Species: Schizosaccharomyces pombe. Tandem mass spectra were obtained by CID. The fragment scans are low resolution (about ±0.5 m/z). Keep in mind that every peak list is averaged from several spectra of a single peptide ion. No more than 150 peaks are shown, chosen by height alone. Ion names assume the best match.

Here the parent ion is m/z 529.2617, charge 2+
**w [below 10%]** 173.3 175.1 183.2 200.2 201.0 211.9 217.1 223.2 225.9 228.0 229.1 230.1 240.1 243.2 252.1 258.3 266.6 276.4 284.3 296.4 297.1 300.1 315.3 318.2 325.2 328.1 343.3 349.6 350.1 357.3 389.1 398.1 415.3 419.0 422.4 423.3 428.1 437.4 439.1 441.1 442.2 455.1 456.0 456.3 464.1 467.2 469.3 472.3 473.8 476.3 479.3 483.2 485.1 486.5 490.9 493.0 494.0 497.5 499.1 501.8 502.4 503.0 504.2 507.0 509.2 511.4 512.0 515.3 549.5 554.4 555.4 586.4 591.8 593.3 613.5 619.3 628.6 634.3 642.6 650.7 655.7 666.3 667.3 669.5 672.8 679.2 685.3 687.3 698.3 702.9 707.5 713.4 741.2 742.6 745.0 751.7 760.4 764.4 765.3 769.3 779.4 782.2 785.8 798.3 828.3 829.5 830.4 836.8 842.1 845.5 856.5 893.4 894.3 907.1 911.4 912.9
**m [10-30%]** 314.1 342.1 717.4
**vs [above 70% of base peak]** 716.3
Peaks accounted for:
716.3,y6
829.5,y7 +L
415.3,y7++
229.1,b3 +GGN
342.1,b4 +L
894.3,b9-NH3
314.1,a4
717.4,y6 isotope
830.4,y7 isotope
Top candidate: GGNLPDDIEK
P(correct): 99%
Modified residues: none | Elemental formula: C44H72N12O18 | Matched intensity: 65% | Backbone bonds with an ion: 2 of 9 | Species: Schizosaccharomyces pombe | Residues whose order the peaks leave open: G1-N3, P5-K10